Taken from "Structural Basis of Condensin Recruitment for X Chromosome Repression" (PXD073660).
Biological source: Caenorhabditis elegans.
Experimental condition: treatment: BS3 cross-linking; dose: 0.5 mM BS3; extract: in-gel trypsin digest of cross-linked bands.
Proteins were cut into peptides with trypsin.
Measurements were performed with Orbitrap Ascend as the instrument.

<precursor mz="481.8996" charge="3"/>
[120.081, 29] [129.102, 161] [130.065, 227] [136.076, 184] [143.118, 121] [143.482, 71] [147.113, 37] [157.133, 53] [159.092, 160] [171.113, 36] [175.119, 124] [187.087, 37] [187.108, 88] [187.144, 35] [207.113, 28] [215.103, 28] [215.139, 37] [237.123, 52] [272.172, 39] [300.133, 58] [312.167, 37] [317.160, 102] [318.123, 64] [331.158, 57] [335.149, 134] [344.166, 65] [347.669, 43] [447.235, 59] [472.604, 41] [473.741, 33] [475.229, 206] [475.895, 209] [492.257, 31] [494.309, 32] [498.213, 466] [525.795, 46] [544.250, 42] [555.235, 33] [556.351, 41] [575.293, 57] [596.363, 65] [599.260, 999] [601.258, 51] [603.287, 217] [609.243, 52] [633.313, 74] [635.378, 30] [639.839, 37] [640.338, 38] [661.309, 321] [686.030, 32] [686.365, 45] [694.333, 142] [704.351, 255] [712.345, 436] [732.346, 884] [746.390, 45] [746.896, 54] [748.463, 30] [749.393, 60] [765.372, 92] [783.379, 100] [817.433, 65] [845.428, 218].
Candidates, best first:
1. [Delta:H(2)C(2)]-REYWALTYC[Carbamidomethyl]R [0.80]
2. anything else [0.20]
Observed mass: 1442.677 Da
Peaks accounted for:
[120.081, 29] [?] [129.102, 161] [?] [130.065, 227] [?] [136.076, 184] [Imm-Y] [143.118, 121] [?] [143.482, 71] [?] [147.113, 37] [?] [157.133, 53] [?] [159.092, 160] [Imm-W] [171.113, 36] [?] [175.119, 124] [y1+] [187.087, 37] [?] [187.108, 88] [?] [187.144, 35] [internal LT-CO] [207.113, 28] [?] [215.103, 28] [?] [215.139, 37] [internal LT] [237.123, 52] [?] [272.172, 39] [?] [300.133, 58] [y4++] [312.167, 37] [b2+] [317.160, 102] [?] [318.123, 64] [y2-NH3+] [331.158, 57] [b4++] [335.149, 134] [y2+] [344.166, 65] [?] [347.669, 43] [y5-H2O++] [447.235, 59] [a3+] [472.604, 41] [?] [473.741, 33] [b7++] [475.229, 206] [b3+] [475.895, 209] [precursor-H2O+++] [492.257, 31] [?] [494.309, 32] [?] [498.213, 466] [y3+] [525.795, 46] [?] [544.250, 42] [?] [555.235, 33] [?] [556.351, 41] [?] [575.293, 57] [?] [596.363, 65] [?] [599.260, 999] [y4+] [601.258, 51] [?] [603.287, 217] [?] [609.243, 52] [?] [633.313, 74] [a4+] [635.378, 30] [?] [639.839, 37] [?] [640.338, 38] [?] [661.309, 321] [b4+] [686.030, 32] [?] [686.365, 45] [?] [694.333, 142] [y5-H2O+] [704.351, 255] [a5+] [712.345, 436] [y5+] [732.346, 884] [b5+] [746.390, 45] [?] [746.896, 54] [?] [748.463, 30] [?] [749.393, 60] [?] [765.372, 92] [y6-H2O+] [783.379, 100] [y6+] [817.433, 65] [a6+] [845.428, 218] [b6+].